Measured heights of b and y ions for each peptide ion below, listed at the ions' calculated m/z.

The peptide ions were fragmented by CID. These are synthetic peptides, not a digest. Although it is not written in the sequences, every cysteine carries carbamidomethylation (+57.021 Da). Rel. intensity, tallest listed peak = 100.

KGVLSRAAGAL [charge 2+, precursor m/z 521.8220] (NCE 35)
186.12(3) = b2
203.14(2) = y2
243.16(1) = b5^2
260.16(1) = y3
285.19(7) = b3
321.21(1) = b6^2
331.20(1) = y4
356.73(3) = b7^2
392.25(20) = b8^2
398.28(18) = b4
402.23(1) = y5
420.76(9) = b9^2
429.26(1) = y9^2
456.27(59) = b10^2
457.77(2) = y10^2
485.31(3) = b5
558.34(8) = y6
641.41(5) = b6
645.37(44) = y7
712.45(6) = b7
758.45(43) = y8
783.48(11) = b8
840.51(4) = b9
857.52(18) = y9
911.54(5) = b10
914.54(100) = y10

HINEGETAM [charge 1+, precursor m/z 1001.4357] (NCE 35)
322.14(1) = y3
365.19(4) = b3
451.19(1) = y4
494.24(20) = b4
508.21(2) = y5
551.26(6) = b5
637.25(2) = y6
680.30(47) = b6
751.29(25) = y7
781.35(29) = b7
852.38(100) = b8
864.38(3) = y8

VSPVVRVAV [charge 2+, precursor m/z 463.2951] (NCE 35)
187.11(3) = b2
189.12(1) = y2
284.16(1) = b3
288.19(1) = y3
319.70(1) = b6^2
369.24(1) = b7^2
370.24(100) = y7^2
383.23(1) = b4
404.76(16) = b8^2
413.76(4) = y8^2
444.29(1) = y4
482.30(1) = b5
543.36(3) = y5
638.40(1) = b6
642.43(4) = y6
737.47(1) = b7
739.48(9) = y7
808.50(4) = b8
826.51(1) = y8

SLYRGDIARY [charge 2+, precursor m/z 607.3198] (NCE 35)
182.08(5) = y1
201.12(3) = b2
289.16(1) = b5^2
319.17(2) = y5^2
338.18(3) = y2
364.19(2) = b3
403.21(2) = b7^2
409.22(5) = y3
507.26(20) = y8^2
516.78(51) = b9^2
520.29(12) = b4
522.30(92) = y4
577.31(7) = b5
637.33(3) = y5
692.34(100) = b6
694.35(28) = y6
805.42(11) = b7
850.45(2) = y7
876.46(16) = b8
1013.52(1) = y8
1032.56(6) = b9
1126.60(1) = y9

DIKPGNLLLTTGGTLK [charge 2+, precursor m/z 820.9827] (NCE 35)
260.20(1) = y2
357.21(1) = b3
361.24(1) = y3
395.74(1) = y8^2
418.27(1) = y4
452.28(1) = y9^2
454.27(1) = b4
475.29(2) = y5
482.79(1) = b9^2
511.29(1) = b5
576.34(3) = y6
594.35(1) = y12^2
612.35(1) = b12^2
625.33(1) = b6
642.88(14) = y13^2
677.38(7) = y7
691.39(1) = b14^2
706.93(46) = y14^2
738.41(2) = b7
747.93(2) = b15^2
763.47(59) = y15^2
790.47(9) = y8
851.50(1) = b8
903.55(8) = y9
964.58(2) = b9
1016.64(3) = y10
1065.63(1) = b10
1130.68(2) = y11
1166.68(1) = b11
1187.70(3) = y12
1223.70(1) = b12
1280.72(1) = b13
1284.75(100) = y13
1381.77(1) = b14
1412.85(1) = y14
1494.85(2) = b15
1525.93(1) = y15

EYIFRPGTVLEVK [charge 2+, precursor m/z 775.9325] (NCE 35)
246.18(20) = y2
293.11(8) = b2
373.23(2) = y7^2
375.22(6) = y3
406.20(3) = b3
432.22(2) = b7^2
488.31(10) = y4
532.28(8) = b9^2
553.27(2) = b4
573.34(13) = y10^2
587.38(9) = y5
588.82(7) = b10^2
629.88(12) = y11^2
653.35(26) = b11^2
688.42(3) = y6
702.88(10) = b12^2
709.37(39) = b5
711.41(56) = y12^2
745.45(12) = y7
806.42(1) = b6
842.50(39) = y8
863.44(2) = b7
964.49(7) = b8
998.60(8) = y9
1063.56(18) = b9
1145.67(13) = y10
1176.64(29) = b10
1258.75(3) = y11
1305.68(100) = b11
1404.75(37) = b12
1421.82(1) = y12

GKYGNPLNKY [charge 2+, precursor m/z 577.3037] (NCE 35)
182.08(5) = y1
186.12(20) = b2
310.18(13) = y2
349.19(16) = b3
365.70(1) = b7^2
374.70(1) = y6^2
406.21(12) = b4
422.72(1) = b8^2
424.22(19) = y3
484.75(5) = y8^2
486.77(20) = b9^2
520.25(35) = b5
537.30(5) = y4
548.79(6) = y9^2
617.30(10) = b6
634.36(58) = y5
730.39(36) = b7
748.40(13) = y6
805.42(52) = y7
844.43(40) = b8
968.48(100) = y8
972.53(14) = b9

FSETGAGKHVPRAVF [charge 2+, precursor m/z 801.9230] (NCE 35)
364.15(1) = b3
413.24(1) = y7^2
465.20(3) = b4
477.29(26) = y8^2
492.29(5) = y4
505.80(2) = y9^2
522.22(6) = b5
541.32(5) = y10^2
556.28(3) = b11^2
589.35(100) = y5
593.26(6) = b6
620.35(24) = y12^2
634.33(9) = b12^2
650.28(8) = b7
684.87(5) = y13^2
688.41(36) = y6
719.38(58) = b14^2
728.39(33) = y14^2
778.37(10) = b8
825.47(86) = y7
915.43(3) = b9
953.57(10) = y8
1010.59(21) = y9
1014.50(70) = b10
1081.63(7) = y10
1138.65(10) = y11
1239.70(4) = y12
1368.74(1) = y13